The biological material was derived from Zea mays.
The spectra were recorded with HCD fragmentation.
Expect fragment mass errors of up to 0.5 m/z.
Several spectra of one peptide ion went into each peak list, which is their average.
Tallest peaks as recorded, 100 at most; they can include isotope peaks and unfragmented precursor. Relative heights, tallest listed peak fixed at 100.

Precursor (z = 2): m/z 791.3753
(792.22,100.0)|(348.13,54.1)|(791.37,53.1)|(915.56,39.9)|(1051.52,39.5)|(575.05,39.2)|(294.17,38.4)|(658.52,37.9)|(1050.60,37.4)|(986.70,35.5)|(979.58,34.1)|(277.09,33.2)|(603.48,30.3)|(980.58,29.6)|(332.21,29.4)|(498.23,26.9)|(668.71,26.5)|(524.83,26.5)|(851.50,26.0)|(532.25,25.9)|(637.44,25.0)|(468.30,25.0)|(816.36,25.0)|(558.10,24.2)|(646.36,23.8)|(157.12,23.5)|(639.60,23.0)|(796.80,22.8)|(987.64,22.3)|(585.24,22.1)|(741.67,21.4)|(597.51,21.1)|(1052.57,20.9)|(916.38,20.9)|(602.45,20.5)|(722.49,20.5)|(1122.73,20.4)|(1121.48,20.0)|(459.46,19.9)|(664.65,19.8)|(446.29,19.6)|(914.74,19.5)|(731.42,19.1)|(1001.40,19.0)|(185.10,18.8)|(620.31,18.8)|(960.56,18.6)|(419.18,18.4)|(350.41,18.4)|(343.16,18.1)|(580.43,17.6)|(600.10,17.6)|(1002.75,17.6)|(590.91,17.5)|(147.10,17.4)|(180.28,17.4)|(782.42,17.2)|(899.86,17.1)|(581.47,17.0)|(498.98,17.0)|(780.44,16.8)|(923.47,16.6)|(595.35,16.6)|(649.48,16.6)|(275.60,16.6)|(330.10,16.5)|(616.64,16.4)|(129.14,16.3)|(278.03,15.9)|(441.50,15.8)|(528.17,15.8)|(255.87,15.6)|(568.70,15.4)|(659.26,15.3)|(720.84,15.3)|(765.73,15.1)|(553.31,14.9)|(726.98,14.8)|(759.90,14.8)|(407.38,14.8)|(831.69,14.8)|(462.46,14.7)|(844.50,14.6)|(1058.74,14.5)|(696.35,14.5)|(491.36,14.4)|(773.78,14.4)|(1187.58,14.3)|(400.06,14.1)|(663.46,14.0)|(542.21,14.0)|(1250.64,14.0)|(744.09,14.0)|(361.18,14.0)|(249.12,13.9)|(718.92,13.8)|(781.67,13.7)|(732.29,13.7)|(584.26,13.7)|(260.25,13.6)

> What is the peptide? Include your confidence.
AIM(ox)EAAGAANC(cam)VIM(ox)K
Assignment confidence: almost certain

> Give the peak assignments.
* 294.17 = y2
* 1050.60 = y10
* 979.58 = y9
* 603.48 = b6
* 332.21 = b3
* 851.50 = y7
* 532.25 = b5
* 157.12 = a2
* 1121.48 = y11
* 731.42 = b8
* 185.10 = b2
* 147.10 = y1
* 782.42 = precursor-H2O²⁺
* 780.44 = y6
* 129.14 = y1-H2O
* 407.38 = y3
* 1250.64 = y12

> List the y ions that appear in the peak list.
y1, y2, y3, y6, y7, y9, y10, y11 and y12.

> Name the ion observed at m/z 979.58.
The signal at m/z 979.58 is annotated y9: the last 9 residues (GAANCVIMK), charge 1+.